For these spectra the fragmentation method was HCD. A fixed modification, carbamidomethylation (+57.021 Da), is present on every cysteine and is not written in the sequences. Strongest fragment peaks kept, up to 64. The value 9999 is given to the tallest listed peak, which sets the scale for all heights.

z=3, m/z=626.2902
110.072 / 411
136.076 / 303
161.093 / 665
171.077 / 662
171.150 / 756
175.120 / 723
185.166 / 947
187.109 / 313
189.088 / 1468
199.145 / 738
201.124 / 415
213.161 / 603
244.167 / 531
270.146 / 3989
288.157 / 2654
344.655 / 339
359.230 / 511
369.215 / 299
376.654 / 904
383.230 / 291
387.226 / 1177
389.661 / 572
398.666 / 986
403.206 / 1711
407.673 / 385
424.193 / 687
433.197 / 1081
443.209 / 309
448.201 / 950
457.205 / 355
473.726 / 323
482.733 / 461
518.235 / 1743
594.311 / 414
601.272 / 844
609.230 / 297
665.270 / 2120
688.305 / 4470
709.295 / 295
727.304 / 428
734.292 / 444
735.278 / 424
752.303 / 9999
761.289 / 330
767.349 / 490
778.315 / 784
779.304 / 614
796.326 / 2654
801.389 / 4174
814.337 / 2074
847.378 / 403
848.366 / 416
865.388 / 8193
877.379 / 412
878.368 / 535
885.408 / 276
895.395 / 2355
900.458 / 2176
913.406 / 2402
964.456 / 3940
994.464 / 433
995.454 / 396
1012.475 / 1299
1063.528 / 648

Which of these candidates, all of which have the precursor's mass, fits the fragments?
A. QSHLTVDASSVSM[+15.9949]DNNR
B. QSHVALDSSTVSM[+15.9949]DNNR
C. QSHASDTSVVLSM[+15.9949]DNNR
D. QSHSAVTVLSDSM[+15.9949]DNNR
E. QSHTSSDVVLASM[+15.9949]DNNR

QSHASDTSVVLSM[+15.9949]DNNR (C).

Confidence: almost certain
Identified fragments:
110.072,immonium H
161.093,internal-TS-CO
171.077,internal-TS-H2O
171.150,internal-VV-CO
175.120,y1
185.166,internal-VL-CO
187.109,internal-SV
189.088,internal-TS
199.145,internal-VV
201.124,internal-LS
213.161,internal-VL
270.146,internal-TSV-H2O
288.157,internal-TSV
344.655,y6-CH4SO++
376.654,y6++
387.226,internal-TSVV
398.666,b8-H2O++
403.206,y3
407.673,b8++
424.193,b4
433.197,y7++
448.201,b9-H2O++
457.205,b9++
473.726,y8-H2O++
482.733,y8++
518.235,y4
601.272,y5-CH4SO
609.230,b6-NH3
665.270,y5
688.305,y6-CH4SO
709.295,b7-H2O
727.304,b7
734.292,y6-H2O
735.278,y6-NH3
752.303,y6
796.326,b8-H2O
801.389,y7-CH4SO
814.337,b8
847.378,y7-H2O
848.366,y7-NH3
865.388,y7
885.408,a9
895.395,b9-H2O
900.458,y8-CH4SO
913.406,b9
964.456,y8
994.464,b10-H2O
995.454,b10-NH3
1012.475,b10
1063.528,y9